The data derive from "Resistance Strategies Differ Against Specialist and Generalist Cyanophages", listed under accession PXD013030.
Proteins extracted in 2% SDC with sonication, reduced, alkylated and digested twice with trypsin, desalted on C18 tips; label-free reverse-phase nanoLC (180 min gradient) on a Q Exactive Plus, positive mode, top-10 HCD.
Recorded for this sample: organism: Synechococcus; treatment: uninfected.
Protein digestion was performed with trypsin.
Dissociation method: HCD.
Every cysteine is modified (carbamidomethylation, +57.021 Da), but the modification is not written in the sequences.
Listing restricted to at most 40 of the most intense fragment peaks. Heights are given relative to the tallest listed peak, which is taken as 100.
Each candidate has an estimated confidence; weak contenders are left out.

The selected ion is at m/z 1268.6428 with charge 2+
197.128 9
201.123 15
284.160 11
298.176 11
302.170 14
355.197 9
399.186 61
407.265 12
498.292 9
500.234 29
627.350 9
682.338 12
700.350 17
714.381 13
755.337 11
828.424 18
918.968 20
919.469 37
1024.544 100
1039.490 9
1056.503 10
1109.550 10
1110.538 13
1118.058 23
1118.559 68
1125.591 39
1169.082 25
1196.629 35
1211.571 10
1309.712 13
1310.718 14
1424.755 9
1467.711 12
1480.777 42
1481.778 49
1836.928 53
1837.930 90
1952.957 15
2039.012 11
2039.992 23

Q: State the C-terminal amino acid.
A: Lysine, K.

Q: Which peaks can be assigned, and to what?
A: 197.128: PV internal; 201.123: b2; 284.160: b3-H2O; 298.176: VTP internal; 302.170: b3; 399.186: PVSD internal; 407.265: y3; 498.292: b5; 627.350: y5; 682.338: b7-H2O; 700.350: b7; 714.381: y6; 828.424: y7; 918.968: y17++; 919.469: y17++ 13C; 1024.544: y9; 1056.503: b10; 1109.550: y21-NH3++; 1118.058: y21++; 1125.591: y10; 1196.629: y11; 1309.712: y12; 1310.718: y12 13C; 1480.777: y14; 1481.778: y14 13C; 1836.928: y17; 1837.930: y17 13C

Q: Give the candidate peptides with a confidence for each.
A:
  TVTPVSDPCVGNLATPVNSGYFIK [99%]

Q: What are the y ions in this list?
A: y3, y5, y6, y7, y9, y10, y11, y12, y14, y17 and y21.